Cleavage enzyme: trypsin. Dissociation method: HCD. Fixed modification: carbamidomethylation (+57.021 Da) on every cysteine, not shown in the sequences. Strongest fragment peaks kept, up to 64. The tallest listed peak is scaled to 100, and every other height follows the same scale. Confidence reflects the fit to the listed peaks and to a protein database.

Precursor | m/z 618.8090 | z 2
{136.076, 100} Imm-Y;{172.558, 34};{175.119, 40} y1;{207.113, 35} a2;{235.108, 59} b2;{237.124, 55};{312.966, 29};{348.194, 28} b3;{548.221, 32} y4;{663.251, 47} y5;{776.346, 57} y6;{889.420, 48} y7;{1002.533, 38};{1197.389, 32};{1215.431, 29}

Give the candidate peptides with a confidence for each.
- YALLLDDEER (99%)

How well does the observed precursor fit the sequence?
Referenced to the computed m/z of 618.8090, the error is +0.1 ppm.

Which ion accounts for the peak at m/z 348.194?
The peak at m/z 348.194 is b3: the first 3 residues (YAL), charge 1+.

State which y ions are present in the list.
y1, y4, y5, y6 and y7.

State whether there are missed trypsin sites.
Count: 0.